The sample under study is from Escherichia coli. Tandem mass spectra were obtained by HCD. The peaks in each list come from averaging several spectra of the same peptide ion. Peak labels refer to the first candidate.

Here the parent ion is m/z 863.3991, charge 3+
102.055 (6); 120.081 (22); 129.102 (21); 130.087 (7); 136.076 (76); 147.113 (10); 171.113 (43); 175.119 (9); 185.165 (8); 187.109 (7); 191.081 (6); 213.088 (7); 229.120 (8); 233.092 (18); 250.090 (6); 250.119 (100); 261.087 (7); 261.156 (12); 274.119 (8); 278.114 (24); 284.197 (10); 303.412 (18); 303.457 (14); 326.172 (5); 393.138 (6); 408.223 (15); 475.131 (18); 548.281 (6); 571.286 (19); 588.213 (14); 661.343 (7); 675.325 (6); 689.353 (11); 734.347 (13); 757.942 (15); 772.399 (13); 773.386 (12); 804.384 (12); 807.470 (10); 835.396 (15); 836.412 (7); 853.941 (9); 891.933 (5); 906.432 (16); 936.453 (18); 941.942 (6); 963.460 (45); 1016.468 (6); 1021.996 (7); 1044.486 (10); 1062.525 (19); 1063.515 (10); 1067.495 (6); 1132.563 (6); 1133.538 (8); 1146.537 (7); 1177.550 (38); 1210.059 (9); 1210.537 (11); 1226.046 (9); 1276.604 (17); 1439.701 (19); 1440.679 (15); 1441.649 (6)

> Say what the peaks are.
{"147.113": "y1+", "261.156": "y2+", "408.223": "y3+", "571.286": "y4+", "734.347": "y5+", "835.396": "y6+", "906.432": "y7+", "963.460": "y8+", "1062.525": "y9+", "1177.550": "y10+", "1276.604": "y11+", "1439.701": "y12+", "278.114": "b2+", "393.138": "b3+", "129.102": "y1-H2O+", "130.087": "y1-NH3+", "261.087": "b2-NH3+", "250.119": "a2+", "229.120": "DI internal", "475.131": "DDED internal", "102.055": "E immonium", "120.081": "F immonium", "136.076": "Y immonium", "836.412": "y6+ iso1", "1063.515": "y9+ iso1"}

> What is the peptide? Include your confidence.
* NYDDEDILK[Carbamyl]YVDVGATYYFNK (confidence 99%)